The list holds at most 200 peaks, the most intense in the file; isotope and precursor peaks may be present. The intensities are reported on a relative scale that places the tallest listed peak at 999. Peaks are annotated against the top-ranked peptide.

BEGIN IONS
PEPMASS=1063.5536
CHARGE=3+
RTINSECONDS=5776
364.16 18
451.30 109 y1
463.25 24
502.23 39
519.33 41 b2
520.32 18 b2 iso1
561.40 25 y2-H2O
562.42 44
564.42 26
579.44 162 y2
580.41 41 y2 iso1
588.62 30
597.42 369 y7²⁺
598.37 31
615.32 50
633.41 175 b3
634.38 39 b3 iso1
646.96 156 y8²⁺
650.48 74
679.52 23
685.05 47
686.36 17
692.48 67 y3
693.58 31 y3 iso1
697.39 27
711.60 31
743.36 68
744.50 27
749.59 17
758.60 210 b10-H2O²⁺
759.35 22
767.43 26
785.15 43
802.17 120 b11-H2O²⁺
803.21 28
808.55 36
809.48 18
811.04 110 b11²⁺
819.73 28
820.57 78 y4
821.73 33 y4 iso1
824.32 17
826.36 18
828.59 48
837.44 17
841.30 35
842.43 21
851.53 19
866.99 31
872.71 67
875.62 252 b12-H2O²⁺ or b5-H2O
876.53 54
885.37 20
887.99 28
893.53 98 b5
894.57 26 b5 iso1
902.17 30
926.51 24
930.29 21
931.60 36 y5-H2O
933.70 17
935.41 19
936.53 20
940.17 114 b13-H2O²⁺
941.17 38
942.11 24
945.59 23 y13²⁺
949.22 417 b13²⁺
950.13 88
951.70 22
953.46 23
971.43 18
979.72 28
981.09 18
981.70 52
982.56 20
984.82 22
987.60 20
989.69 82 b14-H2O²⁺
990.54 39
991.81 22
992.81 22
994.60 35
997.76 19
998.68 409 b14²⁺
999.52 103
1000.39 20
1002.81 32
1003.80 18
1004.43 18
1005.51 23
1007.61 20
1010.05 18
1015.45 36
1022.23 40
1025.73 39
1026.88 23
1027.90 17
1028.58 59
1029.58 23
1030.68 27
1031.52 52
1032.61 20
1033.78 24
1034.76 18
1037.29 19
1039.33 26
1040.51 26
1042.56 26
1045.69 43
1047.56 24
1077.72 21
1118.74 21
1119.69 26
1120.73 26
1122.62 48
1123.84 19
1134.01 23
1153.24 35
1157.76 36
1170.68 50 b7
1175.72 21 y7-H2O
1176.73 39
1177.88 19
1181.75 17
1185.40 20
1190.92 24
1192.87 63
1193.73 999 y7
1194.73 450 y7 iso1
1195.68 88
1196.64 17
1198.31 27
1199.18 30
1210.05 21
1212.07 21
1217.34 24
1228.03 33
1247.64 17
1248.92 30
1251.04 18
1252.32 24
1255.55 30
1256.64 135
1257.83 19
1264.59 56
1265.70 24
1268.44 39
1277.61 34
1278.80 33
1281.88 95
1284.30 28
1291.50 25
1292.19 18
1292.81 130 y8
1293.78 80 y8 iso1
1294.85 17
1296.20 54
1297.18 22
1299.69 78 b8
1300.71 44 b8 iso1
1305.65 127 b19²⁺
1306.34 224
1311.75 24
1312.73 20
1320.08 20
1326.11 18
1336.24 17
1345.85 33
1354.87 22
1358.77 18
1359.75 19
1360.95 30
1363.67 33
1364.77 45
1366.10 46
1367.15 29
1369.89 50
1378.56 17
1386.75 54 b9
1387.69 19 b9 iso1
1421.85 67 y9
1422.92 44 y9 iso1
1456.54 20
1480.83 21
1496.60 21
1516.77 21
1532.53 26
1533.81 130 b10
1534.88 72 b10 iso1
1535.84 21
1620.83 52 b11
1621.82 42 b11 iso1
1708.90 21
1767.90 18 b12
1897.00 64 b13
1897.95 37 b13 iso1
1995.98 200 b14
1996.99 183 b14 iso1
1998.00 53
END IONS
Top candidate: (+304.21)-TLNPYYNESFSFEVPFEQIQK(+304.21)
P(correct): 0.99
Matched intensity: 56% | From protein: Synaptotagmin-1 (SYT1, P21579) | Stretches of unproven order: T1-L2, P4-Y5, Y6-N7, P15-E17

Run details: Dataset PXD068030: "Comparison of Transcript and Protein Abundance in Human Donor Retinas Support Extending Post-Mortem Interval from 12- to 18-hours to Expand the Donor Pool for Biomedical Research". Material from Homo sapiens was analysed. The enzyme used for digestion was trypsin. MS2 spectra: CID, acquired on Orbitrap Eclipse. Fragment masses are of low resolution, good to about 0.5 m/z.